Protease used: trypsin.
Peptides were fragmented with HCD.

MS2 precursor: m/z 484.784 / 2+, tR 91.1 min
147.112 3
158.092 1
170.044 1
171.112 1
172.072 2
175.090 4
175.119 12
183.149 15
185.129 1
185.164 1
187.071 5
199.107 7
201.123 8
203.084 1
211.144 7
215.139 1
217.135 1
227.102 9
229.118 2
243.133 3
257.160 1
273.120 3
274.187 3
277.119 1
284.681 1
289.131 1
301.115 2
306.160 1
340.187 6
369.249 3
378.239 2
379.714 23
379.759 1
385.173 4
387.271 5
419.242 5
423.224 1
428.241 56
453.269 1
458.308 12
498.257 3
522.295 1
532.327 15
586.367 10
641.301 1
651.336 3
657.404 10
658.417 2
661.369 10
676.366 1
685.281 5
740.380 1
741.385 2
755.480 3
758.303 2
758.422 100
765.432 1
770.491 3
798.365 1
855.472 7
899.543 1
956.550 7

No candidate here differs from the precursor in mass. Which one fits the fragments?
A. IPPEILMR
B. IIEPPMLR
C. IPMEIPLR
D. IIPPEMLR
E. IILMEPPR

Option A. b and y ions that find a matching peak: 10 for A, 5 for B, 6 for C, 4 for D and 4 for E.

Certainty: confident
Annotated peaks: 758.422 (y6); 428.241 (y7++); 379.714 (y6++); 183.149 (a2); 532.327 (y4); 175.119 (y1); 661.369 (y5); 227.102 (int PE); 211.144 (b2); 199.107 (int PE-CO); 855.472 (y7); 340.187 (int PEI); 419.242 (y3); 243.133 (int EI); 453.269 (int PEIL); 289.131 (y2-NH3); 215.139 (int EI-CO); 158.092 (y1-NH3); 306.160 (y2)
Probable second peptide in the scan: GGGEPTGELAQALVR [z=3] - 172.072 (b3); 274.187 (y2); 301.115 (b4); 387.271 (y3); 458.308 (y4); 586.367 (y5); 657.404 (y6); 685.281 (b8); 770.491 (y7); 798.365 (b9); 956.550 (y9)